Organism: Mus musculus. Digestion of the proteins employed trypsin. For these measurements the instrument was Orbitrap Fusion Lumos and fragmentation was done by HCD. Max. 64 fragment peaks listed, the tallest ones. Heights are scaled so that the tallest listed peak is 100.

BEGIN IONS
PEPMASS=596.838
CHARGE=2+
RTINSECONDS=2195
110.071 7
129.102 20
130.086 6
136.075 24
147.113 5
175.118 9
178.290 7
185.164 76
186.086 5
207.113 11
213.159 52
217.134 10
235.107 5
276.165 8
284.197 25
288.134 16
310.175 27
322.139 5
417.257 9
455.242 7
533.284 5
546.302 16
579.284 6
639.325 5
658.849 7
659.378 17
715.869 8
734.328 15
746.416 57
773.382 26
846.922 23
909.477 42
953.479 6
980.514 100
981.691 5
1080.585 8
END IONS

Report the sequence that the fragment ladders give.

Converting the precursor at m/z 596.838 (2+) to neutral mass gives 1191.661 Da.

The y-ion series, read from the C-terminus, with a start of 19.018 (water plus a proton):
y1 175.118: +156.100 = R
y 417.257: +242.139 = possibly E + L/I, or K + N
y 546.302: +129.045 = E
y 659.378: +113.076 = L/I
y 746.416: +87.038 = S
y 909.477: +163.061 = Y
y 980.514: +71.037 = A
What remains between the final y ion and the whole peptide (MH+)? 212.15 = possibly L/I + V

We read the b series from the N-terminus, starting from a proton (1.007):
b2 213.159: +212.152 = possibly L/I + V
b3 284.197: +71.038 = A

Partial sequence: (212.152 Da)AYSLE(242.139 Da)R. L stands for leucine or isoleucine, which have the same mass.

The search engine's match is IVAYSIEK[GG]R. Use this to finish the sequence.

IV weighs 212.152, for the gap of 212.152.
K[GG] weighs 242.138, for the gap of 242.139.
Peptide mass: 1191.661 Da (calculated).

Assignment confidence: high
Assigned peaks:
* 175.118 = y1
* 417.257 = y2
* 546.302 = y3
* 659.378 = y4
* 746.416 = y5
* 909.477 = y6
* 455.242 = y6(2+)
* 980.514 = y7
* 213.159 = b2
* 284.197 = b3
* 185.164 = a2
* 207.113 = internal AY-CO
* 235.107 = internal AY
* 322.139 = internal AYS
* 136.075 = immonium Y